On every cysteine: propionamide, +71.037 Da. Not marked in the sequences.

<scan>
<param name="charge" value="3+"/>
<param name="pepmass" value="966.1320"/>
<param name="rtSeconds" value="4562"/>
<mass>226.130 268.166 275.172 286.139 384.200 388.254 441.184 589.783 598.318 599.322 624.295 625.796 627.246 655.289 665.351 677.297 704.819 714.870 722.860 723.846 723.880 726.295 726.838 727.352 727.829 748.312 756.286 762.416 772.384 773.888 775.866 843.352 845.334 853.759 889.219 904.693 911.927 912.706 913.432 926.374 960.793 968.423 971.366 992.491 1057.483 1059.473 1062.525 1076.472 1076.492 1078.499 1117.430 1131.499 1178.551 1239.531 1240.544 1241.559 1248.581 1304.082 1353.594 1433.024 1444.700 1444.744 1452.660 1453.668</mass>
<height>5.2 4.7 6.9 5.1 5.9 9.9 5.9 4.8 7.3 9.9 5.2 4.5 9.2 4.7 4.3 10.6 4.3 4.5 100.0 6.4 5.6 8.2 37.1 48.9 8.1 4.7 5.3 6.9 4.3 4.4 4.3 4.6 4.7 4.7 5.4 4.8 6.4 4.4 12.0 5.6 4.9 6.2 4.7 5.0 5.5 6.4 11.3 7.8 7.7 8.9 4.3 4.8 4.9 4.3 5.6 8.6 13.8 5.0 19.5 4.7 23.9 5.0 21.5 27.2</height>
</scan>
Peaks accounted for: 275.17 y2, 388.25 y3, 762.42 y6, 1062.53 y9, 1248.58 y11, 1444.70 y13, 722.86 y13 2+, 772.38 y14 2+, 992.49 y17 2+, 598.32 b5, 727.35 b6, 913.43 b8, 1076.49 b9, 1239.53 b10, 1353.59 b11, 1452.66 b12, 1059.47 b9-NH3, 268.17 int. PVA, 286.14 int. VAD, 1240.54 b10 isotope, 1453.67 b12 isotope
Assignment: LLNQEEGEYYNVPVADADNCSLLQK [99%]
Modified residues: only the fixed ones | Formula: C125H194N32O45S | Share of listed intensity explained: 56% | Bonds covered: 12 of 24 | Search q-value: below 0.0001 | Residues the ladder does not order: L1-E5, G7-E8, P13-V14, A15-D16, A17-N19, C20-L22, Q24-K25

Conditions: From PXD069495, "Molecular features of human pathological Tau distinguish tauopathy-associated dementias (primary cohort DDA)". The origin of the sample is Homo sapiens. Sample details: material: cerebral cortex; clinical group: Alzheimer disease; extract: sarkosyl-insoluble fraction. Protease for the digest: trypsin. Note that the instrument was timsTOF Pro.